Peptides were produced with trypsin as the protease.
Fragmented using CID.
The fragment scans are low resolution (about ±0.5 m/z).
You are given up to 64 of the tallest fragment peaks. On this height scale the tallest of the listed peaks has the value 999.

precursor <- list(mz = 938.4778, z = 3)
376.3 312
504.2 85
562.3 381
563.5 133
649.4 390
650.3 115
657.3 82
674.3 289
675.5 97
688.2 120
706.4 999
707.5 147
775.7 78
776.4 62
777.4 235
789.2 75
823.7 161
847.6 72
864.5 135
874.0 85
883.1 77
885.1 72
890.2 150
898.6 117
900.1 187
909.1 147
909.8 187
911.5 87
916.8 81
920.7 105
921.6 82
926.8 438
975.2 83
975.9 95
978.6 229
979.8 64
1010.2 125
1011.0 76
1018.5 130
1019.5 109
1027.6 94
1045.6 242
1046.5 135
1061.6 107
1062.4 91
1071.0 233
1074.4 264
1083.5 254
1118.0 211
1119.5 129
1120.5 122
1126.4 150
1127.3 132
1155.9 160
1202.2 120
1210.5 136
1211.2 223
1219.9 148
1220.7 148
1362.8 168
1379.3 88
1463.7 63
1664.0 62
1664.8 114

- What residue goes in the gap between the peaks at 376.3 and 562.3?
  With a residue mass of 186.1, tryptophan (W) matches the gap of 186.0.

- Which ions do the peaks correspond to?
  * 376.3 = y1
* 562.3 = y2
* 649.4 = y3
* 706.4 = y4
* 777.4 = y5
* 864.5 = y6
* 978.6 = y8
* 898.6 = y17^2
* 1071.0 = y20^2
* 1155.9 = y22^2
* 504.2 = b4
* 674.3 = b6
* 789.2 = b7
* 1018.5 = b9
* 1119.5 = b10
* 1362.8 = b13
* 1463.7 = b14
* 1664.0 = b16
* 883.1 = b17^2
* 1083.5 = b23^2
* 1126.4 = b24^2
* 1061.6 = y20-H2O^2
* 657.3 = b6-NH3
* 874.0 = b17-H2O^2
* 1010.2 = b21-H2O^2
* 1045.6 = b22-H2O^2
* 1210.5 = b25-H2O^2
* 563.5 = y2+i
* 650.3 = y3+i
* 675.5 = b6+i
* 707.5 = y4+i
* 979.8 = y8+i

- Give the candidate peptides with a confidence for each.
  QDLFAVDTQTGSVTSLTAGGSAGSWK(+229.16)
ID confidence: very strong
Alternative assignments: none

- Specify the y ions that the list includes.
  y1, y2, y3, y4, y5, y6, y8, y17, y20 and y22.

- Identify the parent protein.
  Acylamino-acid-releasing enzyme (Apeh, Q8R146, Mus musculus), residues 386 to 411.

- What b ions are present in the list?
  b4, b6, b7, b9, b10, b13, b14, b16, b17, b23 and b24.